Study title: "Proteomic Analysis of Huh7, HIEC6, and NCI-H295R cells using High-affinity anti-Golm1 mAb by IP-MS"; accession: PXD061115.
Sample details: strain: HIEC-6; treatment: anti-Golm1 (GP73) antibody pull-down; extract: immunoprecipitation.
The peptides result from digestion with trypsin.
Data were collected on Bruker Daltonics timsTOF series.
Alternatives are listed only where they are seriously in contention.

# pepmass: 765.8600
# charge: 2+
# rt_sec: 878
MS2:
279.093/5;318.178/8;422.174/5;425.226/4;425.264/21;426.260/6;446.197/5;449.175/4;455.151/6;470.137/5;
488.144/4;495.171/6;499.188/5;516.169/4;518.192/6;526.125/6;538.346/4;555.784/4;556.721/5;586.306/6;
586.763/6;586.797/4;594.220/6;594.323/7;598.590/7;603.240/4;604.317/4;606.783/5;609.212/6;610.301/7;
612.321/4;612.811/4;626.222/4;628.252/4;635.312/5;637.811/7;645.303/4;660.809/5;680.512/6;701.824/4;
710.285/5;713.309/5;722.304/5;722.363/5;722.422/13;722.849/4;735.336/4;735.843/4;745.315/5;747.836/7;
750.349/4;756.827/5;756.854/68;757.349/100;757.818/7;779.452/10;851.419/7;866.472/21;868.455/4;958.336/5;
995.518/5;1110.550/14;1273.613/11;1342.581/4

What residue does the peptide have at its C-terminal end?
R (arginine).

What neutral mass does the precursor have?
1529.705 Da. Working: subtract the proton mass 1.00728 from the m/z, then multiply by 2.

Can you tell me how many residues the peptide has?
Residue count: 13.

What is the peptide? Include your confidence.
QEYDESGPSIVHR[Methyl] (85%) / something unlisted (15%)

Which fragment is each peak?
425.264 (y3), 538.346 (y4), 722.422 (y6), 779.452 (y7), 866.472 (y8), 995.518 (y9), 1110.550 (y10), 555.784 (y10++), 1273.613 (y11), 701.824 (y12++), 1342.581 (b12), 425.226 (y8-NH3++), 518.192 (b4-H2O), 756.854 (parent-H2O++), 757.349 (parent-NH3++), 495.171 (int(YDES))

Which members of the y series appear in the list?
y3, y4, y6, y7, y8, y9, y10, y11 and y12.

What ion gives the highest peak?
Peak m/z 757.349 -> parent-NH3++: the whole peptide after loss of ammonia.